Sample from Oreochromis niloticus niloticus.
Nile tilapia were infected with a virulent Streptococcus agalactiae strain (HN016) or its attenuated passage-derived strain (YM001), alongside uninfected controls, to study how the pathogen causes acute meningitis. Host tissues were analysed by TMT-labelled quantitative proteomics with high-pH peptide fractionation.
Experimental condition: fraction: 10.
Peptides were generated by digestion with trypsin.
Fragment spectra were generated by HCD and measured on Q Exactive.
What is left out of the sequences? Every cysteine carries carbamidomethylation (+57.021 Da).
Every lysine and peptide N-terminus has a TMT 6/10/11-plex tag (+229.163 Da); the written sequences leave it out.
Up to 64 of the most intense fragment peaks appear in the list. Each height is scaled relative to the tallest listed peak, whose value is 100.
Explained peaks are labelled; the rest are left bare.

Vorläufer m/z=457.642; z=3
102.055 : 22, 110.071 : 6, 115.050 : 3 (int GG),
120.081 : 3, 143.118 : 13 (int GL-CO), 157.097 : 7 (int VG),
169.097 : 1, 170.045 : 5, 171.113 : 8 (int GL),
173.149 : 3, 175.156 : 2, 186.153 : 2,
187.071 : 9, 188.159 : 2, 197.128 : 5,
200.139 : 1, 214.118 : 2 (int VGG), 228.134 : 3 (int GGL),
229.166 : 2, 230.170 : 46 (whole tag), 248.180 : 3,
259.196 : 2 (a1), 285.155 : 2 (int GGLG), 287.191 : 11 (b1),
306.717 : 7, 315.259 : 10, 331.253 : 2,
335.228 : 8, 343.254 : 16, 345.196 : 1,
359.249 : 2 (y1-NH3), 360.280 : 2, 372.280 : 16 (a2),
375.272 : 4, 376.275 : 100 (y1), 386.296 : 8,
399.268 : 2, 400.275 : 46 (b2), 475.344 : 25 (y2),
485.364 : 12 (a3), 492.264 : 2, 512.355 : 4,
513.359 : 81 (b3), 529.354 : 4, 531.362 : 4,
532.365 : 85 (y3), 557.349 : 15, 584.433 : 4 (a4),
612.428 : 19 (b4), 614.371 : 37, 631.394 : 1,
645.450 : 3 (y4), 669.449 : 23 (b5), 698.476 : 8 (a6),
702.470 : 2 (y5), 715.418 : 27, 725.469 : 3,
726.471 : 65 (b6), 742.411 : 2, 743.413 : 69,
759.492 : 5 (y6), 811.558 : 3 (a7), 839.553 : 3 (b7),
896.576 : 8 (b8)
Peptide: GLLVGGLGVK (99%)
PTMs: only the fixed ones; Intensity explained: 67%; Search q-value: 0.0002; Source protein: Collagen type VI alpha 1 chain (COL6A1, A0A669E637); Protein positions: 664-673; Organism: Oreochromis niloticus; Observed mass: 1369.904 Da